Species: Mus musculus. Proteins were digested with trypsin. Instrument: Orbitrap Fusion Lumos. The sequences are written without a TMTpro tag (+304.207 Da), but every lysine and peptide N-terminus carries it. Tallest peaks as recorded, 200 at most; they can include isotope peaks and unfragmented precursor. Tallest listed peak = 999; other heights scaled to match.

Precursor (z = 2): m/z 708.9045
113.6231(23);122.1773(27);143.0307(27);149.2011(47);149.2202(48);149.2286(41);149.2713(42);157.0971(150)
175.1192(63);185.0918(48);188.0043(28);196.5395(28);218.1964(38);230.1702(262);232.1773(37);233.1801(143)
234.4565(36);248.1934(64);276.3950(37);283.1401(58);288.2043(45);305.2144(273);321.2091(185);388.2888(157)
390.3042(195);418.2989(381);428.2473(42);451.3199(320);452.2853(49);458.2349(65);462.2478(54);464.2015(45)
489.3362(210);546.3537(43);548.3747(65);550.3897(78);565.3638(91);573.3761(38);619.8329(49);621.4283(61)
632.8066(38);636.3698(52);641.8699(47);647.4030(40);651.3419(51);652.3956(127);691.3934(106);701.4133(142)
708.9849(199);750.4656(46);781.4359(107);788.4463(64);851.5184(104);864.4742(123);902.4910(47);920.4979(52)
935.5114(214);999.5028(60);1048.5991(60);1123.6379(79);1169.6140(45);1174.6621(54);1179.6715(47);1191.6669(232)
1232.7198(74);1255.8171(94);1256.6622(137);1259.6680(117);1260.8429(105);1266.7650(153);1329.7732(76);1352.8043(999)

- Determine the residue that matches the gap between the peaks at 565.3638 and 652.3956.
  The residue mass of serine (S) is 87.0320, which matches the gap of 87.0318.

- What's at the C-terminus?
  Lysine (K).

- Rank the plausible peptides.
  LAM[+15.9949]ESNK
Confidence: 0.99

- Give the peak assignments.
  y(1) (451.32), y(2) (565.36), y(3) (652.40), y(4) (781.44), y(6) (999.50), b(1) (418.30), b(2) (489.34), b(3) (636.37), y(5)-CH4SO (864.47), y(6)-CH4SO (935.51), b(4)-CH4SO (701.41), b(5)-CH4SO (788.45), b(6)-CH4SO (902.49), a(1) (390.30), tag ion (305.21)